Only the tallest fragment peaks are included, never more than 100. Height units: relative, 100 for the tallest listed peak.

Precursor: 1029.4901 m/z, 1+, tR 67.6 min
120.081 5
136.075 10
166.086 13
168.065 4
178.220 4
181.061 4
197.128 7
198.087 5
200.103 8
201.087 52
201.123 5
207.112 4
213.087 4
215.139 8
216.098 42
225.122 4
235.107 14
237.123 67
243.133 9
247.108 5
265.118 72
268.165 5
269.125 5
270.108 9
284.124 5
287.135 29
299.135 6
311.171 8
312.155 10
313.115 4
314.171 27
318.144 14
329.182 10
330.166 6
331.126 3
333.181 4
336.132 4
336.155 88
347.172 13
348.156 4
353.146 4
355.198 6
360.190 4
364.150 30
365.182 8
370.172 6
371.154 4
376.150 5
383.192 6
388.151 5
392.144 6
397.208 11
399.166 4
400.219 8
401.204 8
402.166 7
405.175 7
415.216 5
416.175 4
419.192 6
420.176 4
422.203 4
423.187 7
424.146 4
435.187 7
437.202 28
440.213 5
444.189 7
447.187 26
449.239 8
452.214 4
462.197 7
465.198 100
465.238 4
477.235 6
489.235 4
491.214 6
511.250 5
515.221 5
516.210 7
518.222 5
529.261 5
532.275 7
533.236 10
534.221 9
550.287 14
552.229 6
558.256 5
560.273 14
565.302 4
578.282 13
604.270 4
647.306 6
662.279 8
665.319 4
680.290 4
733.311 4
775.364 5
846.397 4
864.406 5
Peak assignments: 166.09 y1 +F, 237.12 y2 +A, 365.18 y3 +Q, 452.21 y4 +S, 565.30 y5 +I, 265.12 b2 +TY, 336.16 b3 +A, 465.20 b4 +E, 578.28 b5 +I, 665.32 b6 +S, 864.41 b8 +QA, 347.17 y3-H2O, 435.19 y4-NH3, 447.19 b4-H2O, 560.27 b5-H2O, 647.31 b6-H2O, 775.36 b7-H2O, 846.40 b8-H2O, 437.20 a4, 550.29 a5, 198.09 internal-SQ-H2O, 200.10 internal-QA, 201.09 internal-AE, 201.12 internal-IS, 207.11 internal-YA-CO, 215.14 internal-EI-CO, 216.10 internal-SQ, 225.12 internal-EI-H2O, 235.11 internal-YA, 243.13 internal-EI, 269.13 internal-SQA-H2O, 287.14 internal-SQA, 311.17 internal-ISQ-H2O, 312.16 internal-EIS-H2O, 314.17 internal-AEI, 329.18 internal-ISQ, 330.17 internal-EIS, 364.15 internal-YAE, 400.22 internal-ISQA, 401.20 internal-AEIS, 477.24 internal-YAEI, 120.08 imm(F), 136.08 imm(Y)
Top hit: TYAEISQAF
Match confidence: firm
Mods: none | Chemical formula: C47H68N10O16 | Precursor mass error: +1.3 ppm | Backbone bonds with an ion: 7 of 8 | Taxon: Homo sapiens | Neutral mass: 1028.483 Da

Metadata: Sample source (organism): Homo sapiens. No enzymatic digestion preceded the measurement of these peptides. Acquisition: HCD on Orbitrap Fusion Lumos.